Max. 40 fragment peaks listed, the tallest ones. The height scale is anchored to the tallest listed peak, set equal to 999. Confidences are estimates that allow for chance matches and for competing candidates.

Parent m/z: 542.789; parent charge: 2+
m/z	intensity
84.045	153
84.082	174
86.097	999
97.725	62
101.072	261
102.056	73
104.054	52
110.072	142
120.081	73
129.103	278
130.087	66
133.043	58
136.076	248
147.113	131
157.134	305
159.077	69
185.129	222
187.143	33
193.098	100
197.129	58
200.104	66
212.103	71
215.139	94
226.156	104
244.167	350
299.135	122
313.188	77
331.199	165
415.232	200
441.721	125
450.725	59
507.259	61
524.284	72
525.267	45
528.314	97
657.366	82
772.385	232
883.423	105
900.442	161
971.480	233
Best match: IAQDELGNPK
Posterior probability: 99%
Modified residues: none
Elemental formula: C46H77N13O17
Calculated mass: 1083.5560 Da
Intensity explained: 76%
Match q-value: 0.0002
Measured neutral mass: 1083.563 Da
Stretches of unproven order: G7-N8
Assignments: 84.05 imm(E-H2O), 84.08 imm(K-NH3), 86.10 imm(L/I), 101.07 imm(Q), 102.06 imm(E), 129.10 y1-H2O, 130.09 y1-NH3, 147.11 y1, 157.13 a2, 185.13 b2, 200.10 AQ internal, 212.10 NP internal, 226.16 y2-H2O, 244.17 y2, 313.19 b3, 415.23 y4, 441.72 y8-H2O^2+, 450.73 y8^2+, 528.31 y5, 657.37 y6, 772.39 y7, 883.42 y8-NH3, 900.44 y8, 971.48 y9

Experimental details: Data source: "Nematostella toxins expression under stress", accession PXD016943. Sample from Nematostella vectensis. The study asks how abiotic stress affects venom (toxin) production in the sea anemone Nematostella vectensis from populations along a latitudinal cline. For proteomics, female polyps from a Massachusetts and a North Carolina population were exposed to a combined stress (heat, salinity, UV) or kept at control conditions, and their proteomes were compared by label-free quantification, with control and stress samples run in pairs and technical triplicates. Sample details: material: whole polyps (3 females pooled); strain: North Carolina population; treatment: control (20 °C, normal conditions). Cleaved with trypsin. The mass spectrometer used was Q Exactive, with HCD as the fragmentation method.